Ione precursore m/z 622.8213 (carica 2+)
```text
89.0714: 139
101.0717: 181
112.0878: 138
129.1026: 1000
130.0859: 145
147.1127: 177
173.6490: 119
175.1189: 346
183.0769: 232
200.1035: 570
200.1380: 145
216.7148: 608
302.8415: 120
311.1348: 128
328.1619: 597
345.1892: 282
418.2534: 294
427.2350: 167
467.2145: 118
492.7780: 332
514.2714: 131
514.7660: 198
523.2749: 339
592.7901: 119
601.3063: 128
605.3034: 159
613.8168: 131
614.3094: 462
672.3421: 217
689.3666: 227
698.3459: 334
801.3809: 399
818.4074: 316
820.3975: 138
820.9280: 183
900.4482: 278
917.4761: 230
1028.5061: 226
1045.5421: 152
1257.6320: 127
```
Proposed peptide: AQQVEAAERSR (confidence 0.99)
Chemical formula: C49H85N19O19
Calculated mass: 1243.6269 Da
Precursor error: +0.9 ppm
Matched intensity: 65%
Backbone bonds with an ion: 7 of 10
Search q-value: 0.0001
Taxon: Mus musculus
Measured neutral mass: 1243.628 Da
Stretches of unproven order: A1-Q2, R9-S10
Identified fragments: 175.1189 y1, 418.2534 y3, 689.3666 y6, 345.1892 y6²⁺, 818.4074 y7, 917.4761 y8, 1045.5421 y9, 523.2749 y9²⁺, 200.1035 b2, 328.1619 b3, 427.2350 b4, 698.3459 b7, 601.3063 y5-NH3, 672.3421 y6-NH3, 801.3809 y7-NH3, 900.4482 y8-NH3, 1028.5061 y9-NH3, 514.2714 y9-H2O²⁺, 514.7660 y9-NH3²⁺, 183.0769 b2-NH3, 311.1348 b3-NH3, 613.8168 prec-H2O²⁺, 614.3094 prec-NH3²⁺, 101.0717 imm(Q), 112.0878 imm(R-NH3)

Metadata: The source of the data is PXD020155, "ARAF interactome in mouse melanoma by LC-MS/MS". The sample material stems from Mus musculus. Sample details: strain: NRAS-mutated mouse melanoma cells; material: cultured melanoma cells; medium: HAM F-12 with 10% fetal bovine serum; extract: anti-ARAF immunoprecipitation, on-bead tryptic digest. The digesting enzyme was trypsin. The instrument was Q Exactive HF-X, and the fragmentation method was HCD.